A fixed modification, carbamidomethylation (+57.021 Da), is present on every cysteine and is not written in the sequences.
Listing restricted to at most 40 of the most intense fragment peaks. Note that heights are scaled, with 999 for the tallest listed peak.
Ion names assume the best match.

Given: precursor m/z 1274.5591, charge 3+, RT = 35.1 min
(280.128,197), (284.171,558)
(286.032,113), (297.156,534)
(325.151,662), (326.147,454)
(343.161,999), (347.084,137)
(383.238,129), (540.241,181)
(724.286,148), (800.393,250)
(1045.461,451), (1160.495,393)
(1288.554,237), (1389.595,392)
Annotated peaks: 284.171: y2 | 325.151: b3-18 | 326.147: internal PNN | 343.161: b3 | 383.238: y3 | 540.241: internal PNNVD | 800.393: y7 | 1045.461: y9 | 1160.495: y10 | 1288.554: y11 | 1389.595: y12
Proposed peptides:
- ENVAPNNVDNSQINSGSGGTTGSTMTQDNMSSNEVHK - toss-up

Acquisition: The specimen is from Klebsiella pneumoniae. Experimental condition: extract: phosphopeptide enrichment. Proteins were proteolysed with trypsin. Data were collected on TripleTOF 5600.